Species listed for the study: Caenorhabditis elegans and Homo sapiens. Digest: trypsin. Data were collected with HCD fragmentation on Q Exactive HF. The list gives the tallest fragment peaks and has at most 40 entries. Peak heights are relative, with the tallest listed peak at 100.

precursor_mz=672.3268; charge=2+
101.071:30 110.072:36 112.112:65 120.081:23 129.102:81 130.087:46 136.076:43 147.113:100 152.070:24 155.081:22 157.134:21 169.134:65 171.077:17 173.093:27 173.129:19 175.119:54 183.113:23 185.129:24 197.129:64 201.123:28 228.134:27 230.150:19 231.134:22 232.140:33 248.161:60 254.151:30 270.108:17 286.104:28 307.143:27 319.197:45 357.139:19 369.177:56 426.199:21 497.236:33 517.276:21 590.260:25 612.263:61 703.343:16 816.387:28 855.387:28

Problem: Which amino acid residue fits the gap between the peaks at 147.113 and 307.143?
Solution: The difference is 160.030, which corresponds to cysteine (C) with carbamidomethylation, residue mass 160.031.

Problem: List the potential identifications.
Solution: {"LNFEHLGPEC[+57.0215]K": "99%"}

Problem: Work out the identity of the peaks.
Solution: y1 = 147.113, y2 = 307.143, y5 = 590.260, y6 = 703.343, b2 = 228.134, y1-H2O = 129.102, y1-NH3 = 130.087, immonium H = 110.072, immonium F = 120.081

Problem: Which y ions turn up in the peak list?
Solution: y1, y2, y5 and y6.

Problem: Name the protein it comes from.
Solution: Golgi apparatus protein 1 homolog (F14E5.2, Q19459, Caenorhabditis elegans), residues 805 to 815.

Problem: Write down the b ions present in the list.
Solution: b2.